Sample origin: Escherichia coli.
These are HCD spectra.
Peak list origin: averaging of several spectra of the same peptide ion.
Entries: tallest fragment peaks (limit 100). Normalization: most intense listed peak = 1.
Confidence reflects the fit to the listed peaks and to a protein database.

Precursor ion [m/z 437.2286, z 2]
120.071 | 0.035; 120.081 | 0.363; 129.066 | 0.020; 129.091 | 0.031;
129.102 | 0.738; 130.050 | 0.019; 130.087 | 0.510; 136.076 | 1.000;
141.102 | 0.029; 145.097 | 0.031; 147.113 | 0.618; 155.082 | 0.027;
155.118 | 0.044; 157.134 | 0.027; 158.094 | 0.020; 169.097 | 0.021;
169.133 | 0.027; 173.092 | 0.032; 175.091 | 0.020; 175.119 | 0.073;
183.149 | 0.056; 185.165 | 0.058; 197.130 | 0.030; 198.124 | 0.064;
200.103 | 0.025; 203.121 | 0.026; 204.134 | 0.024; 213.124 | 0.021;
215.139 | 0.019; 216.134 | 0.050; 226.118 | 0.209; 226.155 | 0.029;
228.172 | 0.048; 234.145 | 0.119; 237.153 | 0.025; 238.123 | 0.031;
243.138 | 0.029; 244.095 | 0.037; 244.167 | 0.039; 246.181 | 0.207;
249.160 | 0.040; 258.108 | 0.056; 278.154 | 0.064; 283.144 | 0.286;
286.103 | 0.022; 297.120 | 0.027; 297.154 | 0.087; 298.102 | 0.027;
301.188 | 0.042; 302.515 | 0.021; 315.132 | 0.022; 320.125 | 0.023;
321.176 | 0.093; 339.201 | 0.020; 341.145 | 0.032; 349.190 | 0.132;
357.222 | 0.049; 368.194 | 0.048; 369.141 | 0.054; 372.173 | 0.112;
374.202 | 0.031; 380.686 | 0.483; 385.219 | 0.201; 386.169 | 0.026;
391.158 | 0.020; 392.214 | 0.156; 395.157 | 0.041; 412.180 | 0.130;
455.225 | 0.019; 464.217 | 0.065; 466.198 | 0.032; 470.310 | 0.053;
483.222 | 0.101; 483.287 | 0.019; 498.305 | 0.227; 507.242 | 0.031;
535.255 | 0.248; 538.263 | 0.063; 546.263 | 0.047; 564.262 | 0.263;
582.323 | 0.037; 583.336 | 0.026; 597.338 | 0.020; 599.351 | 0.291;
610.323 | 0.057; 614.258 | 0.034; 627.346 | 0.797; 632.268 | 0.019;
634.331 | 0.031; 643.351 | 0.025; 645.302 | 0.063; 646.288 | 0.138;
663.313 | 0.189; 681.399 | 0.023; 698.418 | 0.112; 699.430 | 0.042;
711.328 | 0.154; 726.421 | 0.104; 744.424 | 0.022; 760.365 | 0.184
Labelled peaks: {"y1-H2O": 129.102, "y1": 147.113, "y1-NH3": 130.087, "y7(2+)": 380.686, "y5": 535.255, "y6": 663.313, "y7": 760.365, "y6-NH3": 646.288, "y3": 349.190, "PQAD internal": 412.180, "y7-NH3(2+)": 372.173, "PQADA internal": 483.222, "PQA internal": 297.154, "y4": 464.217, "y2": 278.154, "y6-H2O": 645.302, "ADA internal": 258.108, "a2": 183.149, "PQADAM internal": 614.258, "QADA internal": 386.169, "QAD internal": 315.132, "b3": 339.201}
ID: IPQADAMK
Chance of being right: 0.99
Runners-up: none found
Mods: none; Molecular formula: C37H64N10O12S; Cleavages seen: 7 of 7; Order not fixed by the main ion series: none